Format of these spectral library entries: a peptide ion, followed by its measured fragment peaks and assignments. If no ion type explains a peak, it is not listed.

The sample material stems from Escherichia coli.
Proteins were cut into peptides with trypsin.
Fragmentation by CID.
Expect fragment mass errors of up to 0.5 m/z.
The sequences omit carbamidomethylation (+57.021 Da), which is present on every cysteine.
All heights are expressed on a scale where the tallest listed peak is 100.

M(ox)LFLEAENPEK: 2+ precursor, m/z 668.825
233.17	10	a2
261.13	25	b2
373.17	19	y3
408.20	50	b3
409.15	9	b3 13C
487.26	25	y4
493.20	6	a4
521.24	16	b4
616.27	21	y5
622.45	7	a5
650.37	30	b5
659.72	19	precursor-H2O(2+)
687.34	45	y6
688.37	12	y6 13C
721.40	10	b6
816.40	62	y7
817.35	18	y7 13C
850.47	20	b7
851.43	6	b7 13C
929.47	100	y8
930.46	29	y8 13C
964.44	19	b8
965.47	7	b8 13C
1076.59	81	y9
1077.57	27	y9 13C
1190.58	9	b10
Probability: 99%